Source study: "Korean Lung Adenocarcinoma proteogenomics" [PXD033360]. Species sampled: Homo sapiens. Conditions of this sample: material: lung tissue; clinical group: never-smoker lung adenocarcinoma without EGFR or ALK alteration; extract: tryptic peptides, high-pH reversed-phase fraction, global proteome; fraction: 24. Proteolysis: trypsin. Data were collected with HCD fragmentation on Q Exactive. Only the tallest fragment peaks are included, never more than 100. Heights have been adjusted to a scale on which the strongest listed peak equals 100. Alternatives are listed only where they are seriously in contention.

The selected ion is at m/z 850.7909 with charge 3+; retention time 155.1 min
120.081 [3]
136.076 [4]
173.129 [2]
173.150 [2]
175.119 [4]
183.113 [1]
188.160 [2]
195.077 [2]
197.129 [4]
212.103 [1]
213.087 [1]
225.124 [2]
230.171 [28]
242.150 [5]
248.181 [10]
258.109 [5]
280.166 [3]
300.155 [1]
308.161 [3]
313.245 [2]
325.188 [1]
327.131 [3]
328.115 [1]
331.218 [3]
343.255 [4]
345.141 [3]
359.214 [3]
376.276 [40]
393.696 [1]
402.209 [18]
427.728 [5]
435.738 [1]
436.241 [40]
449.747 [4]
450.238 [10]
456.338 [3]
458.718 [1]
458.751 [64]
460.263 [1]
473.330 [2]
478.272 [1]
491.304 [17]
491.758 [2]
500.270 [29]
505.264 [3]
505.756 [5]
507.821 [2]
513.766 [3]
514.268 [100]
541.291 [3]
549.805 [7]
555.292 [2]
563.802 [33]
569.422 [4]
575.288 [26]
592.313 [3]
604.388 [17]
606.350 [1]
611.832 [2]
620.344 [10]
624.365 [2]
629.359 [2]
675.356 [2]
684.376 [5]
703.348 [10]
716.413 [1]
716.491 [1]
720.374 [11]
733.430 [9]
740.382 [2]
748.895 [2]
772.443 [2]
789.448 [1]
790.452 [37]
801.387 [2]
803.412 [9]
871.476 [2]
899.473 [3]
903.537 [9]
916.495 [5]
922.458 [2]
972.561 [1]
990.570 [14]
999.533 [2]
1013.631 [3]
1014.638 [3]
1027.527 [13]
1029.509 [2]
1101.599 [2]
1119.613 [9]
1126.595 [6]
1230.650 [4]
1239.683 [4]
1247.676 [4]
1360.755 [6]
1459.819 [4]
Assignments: 376.28 (y1); 491.30 (y2); 604.39 (y3); 733.43 (y4); 790.45 (y5); 903.54 (y6); 990.57 (y7); 1119.61 (y8); 1247.68 (y9); 1360.76 (y10); 1459.82 (y11); 359.21 (b1); 460.26 (b2); 575.29 (b3); 703.35 (b4); 772.44 (y5-H2O); 972.56 (y7-H2O); 1101.60 (y8-H2O); 1230.65 (y9-NH3); 899.47 (b6-CH4SO); 1027.53 (b7-CH4SO); 1126.60 (b8-CH4SO); 1239.68 (b9-CH4SO); 331.22 (a1); 675.36 (a4); 300.16 (LGE internal); 327.13 (TDQ-H2O internal); 345.14 (TDQ internal); 230.17 (cleaved tag)
Best candidate: [+229.1629]-ETDQM[+15.9949]LQVLQESLGELDK[+229.1629], probability 90%
Matched intensity: 37% | Bonds covered: 15 of 17 | Protein: Utrophin (UTRN, P46939) | Residues: 1341-1358 | Species: Homo sapiens | Stretches of unproven order: M5-Q7